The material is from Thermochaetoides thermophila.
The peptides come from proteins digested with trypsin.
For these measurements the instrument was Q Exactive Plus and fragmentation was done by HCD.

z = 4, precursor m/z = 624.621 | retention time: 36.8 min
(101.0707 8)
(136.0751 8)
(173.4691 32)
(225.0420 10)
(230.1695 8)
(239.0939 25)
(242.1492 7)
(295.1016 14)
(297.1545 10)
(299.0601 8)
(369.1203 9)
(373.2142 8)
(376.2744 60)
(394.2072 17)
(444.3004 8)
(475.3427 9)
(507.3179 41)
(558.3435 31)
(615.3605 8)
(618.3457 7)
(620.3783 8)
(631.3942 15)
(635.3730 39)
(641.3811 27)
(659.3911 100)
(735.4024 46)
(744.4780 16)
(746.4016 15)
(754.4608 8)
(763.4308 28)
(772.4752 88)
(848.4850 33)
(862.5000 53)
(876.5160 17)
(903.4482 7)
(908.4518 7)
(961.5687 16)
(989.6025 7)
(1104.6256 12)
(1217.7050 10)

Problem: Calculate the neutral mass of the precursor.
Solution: The m/z less the proton mass (1.00728), all multiplied by 4, is 2494.455 Da.

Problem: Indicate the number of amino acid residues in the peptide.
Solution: Residues: 18.

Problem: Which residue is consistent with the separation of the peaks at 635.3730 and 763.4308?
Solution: It works out to 128.0578, which fits glutamine (Q) (residue mass 128.0586).

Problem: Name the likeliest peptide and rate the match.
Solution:
  [TMT6plex]-TLNTLPPAQLLDILQQMK[TMT6plex], probability 99%

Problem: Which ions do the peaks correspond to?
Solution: immonium Q at 101.0707, cleaved tag at 230.1695, int(QL) at 242.1492, int(PAQ) at 297.1545, y1 at 376.2744, int(PPAQ) at 394.2072, b2 at 444.3004, y2 at 507.3179, b3 at 558.3435, y3-NH3 at 618.3457, int(PPAQLL) at 620.3783, a4 at 631.3942, y3 at 635.3730, b4-H2O at 641.3811, b4 at 659.3911, a5 at 744.4780, y4-NH3 at 746.4016, b5-H2O at 754.4608, y4 at 763.4308, b5 at 772.4752, y13 2+ at 862.5000, y5 at 876.5160, y6 at 989.6025, y7 at 1104.6256, y8 at 1217.7050

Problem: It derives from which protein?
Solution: Putative polyadenylation factor (CTHT_0057470, G0SCJ6, Chaetomium thermophilum), residues 138 to 155.

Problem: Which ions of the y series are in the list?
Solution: y1, y2, y3, y4, y5, y6, y7, y8 and y13.